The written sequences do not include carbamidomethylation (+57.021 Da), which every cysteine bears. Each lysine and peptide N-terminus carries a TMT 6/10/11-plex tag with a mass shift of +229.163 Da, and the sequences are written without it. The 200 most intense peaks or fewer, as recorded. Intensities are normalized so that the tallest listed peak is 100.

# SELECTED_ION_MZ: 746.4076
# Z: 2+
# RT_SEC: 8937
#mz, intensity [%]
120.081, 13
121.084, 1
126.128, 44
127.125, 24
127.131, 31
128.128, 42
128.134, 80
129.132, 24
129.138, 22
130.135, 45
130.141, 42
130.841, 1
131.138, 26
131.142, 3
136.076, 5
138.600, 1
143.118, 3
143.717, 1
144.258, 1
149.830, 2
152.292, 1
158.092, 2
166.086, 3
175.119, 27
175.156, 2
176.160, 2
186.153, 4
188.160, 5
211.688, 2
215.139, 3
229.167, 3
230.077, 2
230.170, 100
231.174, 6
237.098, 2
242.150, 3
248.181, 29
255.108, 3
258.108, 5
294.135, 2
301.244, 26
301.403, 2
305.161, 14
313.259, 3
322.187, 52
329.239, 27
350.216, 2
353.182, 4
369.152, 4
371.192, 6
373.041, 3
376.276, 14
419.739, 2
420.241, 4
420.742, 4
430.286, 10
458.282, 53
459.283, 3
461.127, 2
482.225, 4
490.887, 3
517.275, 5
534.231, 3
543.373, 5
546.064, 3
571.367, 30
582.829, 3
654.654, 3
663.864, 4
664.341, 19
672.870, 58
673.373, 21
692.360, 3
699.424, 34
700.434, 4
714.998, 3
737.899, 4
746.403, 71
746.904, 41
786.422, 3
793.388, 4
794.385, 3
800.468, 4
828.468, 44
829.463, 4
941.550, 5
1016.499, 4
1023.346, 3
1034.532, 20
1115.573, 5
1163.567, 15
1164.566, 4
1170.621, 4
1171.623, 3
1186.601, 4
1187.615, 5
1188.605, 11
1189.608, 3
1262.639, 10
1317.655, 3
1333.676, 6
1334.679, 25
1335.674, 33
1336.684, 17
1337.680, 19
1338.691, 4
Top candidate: VELQELNDRF
Estimated confidence: 0.90
Mods: only the fixed ones; Elemental formula: C63[13C]4H107N16[15N]O21; Matched intensity: 71%; Observed mass: 1490.801 Da; Cleavage: one end was not made by the enzyme
Identified fragments: 166.086 is y1+ | 322.187 is y2+ | 664.341 is y5+ | 793.388 is y6+ | 1034.532 is y8+ | 1163.567 is y9+ | 329.239 is b1+ | 458.282 is b2+ | 571.367 is b3+ | 699.424 is b4+ | 828.468 is b5+ | 941.550 is b6+ | 1170.621 is b8+ | 663.864 is b9++ | 305.161 is y2-NH3+ | 534.231 is y4-NH3+ | 301.244 is a1+ | 430.286 is a2+ | 543.373 is a3+ | 800.468 is a5+ | 746.403 is prec++ | 230.077 is ND internal | 242.150 is LQ internal | 258.108 is QE internal | 353.182 is ELQ-H2O internal | 371.192 is ELQ internal | 120.081 is F immonium | 230.170 is intact tag | 126.128 is tag reporter | 127.125 is tag reporter | 127.131 is tag reporter | 128.128 is tag reporter | 128.134 is tag reporter | 129.132 is tag reporter | 129.138 is tag reporter | 130.135 is tag reporter | 130.141 is tag reporter | 131.138 is tag reporter | 131.142 is tag reporter | 121.084 is F immonium 13C | 231.174 is intact tag 13C | 459.283 is b2+ 13C | 700.434 is b4+ 13C | 746.904 is prec++ 13C | 794.385 is y6+ 13C | 1164.566 is y9+ 13C | 1171.623 is b8+ 13C

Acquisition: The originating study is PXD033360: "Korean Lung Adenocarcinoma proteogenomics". The origin of the sample is Homo sapiens. Sample details: material: lung tissue; clinical group: never-smoker lung adenocarcinoma without EGFR or ALK alteration; extract: tryptic peptides, high-pH reversed-phase fraction, global proteome; fraction: 3. The protease here was trypsin. Mass spectrometer: Q Exactive. Fragmentation method: HCD.